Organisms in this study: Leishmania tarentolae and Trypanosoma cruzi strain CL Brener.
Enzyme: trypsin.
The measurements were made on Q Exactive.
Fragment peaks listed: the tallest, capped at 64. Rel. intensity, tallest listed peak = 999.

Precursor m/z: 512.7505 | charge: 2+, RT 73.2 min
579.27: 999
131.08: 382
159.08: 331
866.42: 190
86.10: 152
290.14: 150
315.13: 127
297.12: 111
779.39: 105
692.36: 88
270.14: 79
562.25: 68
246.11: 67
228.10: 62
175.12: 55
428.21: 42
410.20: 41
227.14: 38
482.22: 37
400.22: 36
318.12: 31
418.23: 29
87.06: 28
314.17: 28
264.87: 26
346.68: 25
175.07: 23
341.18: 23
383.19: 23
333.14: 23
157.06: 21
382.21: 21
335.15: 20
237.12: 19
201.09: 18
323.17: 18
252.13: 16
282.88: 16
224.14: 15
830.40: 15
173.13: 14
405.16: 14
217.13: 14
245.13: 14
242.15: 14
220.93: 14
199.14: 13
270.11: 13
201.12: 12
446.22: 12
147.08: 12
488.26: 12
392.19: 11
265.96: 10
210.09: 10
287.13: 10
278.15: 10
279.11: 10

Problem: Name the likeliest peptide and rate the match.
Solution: SASSLPFC[Carbamidomethyl]R
Est. probability: 0.90

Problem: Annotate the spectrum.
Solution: 175.12 y1 | 335.15 y2 | 482.22 y3 | 579.27 y4 | 290.14 y4++ | 692.36 y5 | 346.68 y5++ | 779.39 y6 | 866.42 y7 | 159.08 b2 | 246.11 b3 | 333.14 b4 | 446.22 b5 | 318.12 y2-NH3 | 562.25 y4-NH3 | 228.10 b3-H2O | 315.13 b4-H2O | 428.21 b5-H2O | 131.08 a2 | 418.23 a5 | 147.08 SS-CO internal | 157.06 SS-H2O internal | 173.13 SL-CO internal | 175.07 SS internal | 201.12 SL internal | 217.13 PF-CO internal | 245.13 PF internal | 405.16 PFC[Carbamidomethyl] internal | 86.10 imm L/I

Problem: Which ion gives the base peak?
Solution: The peak at m/z 579.27 comes from y4, that is, the last 4 residues (PFCR), charge 1+.

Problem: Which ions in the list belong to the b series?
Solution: b2, b3, b4 and b5.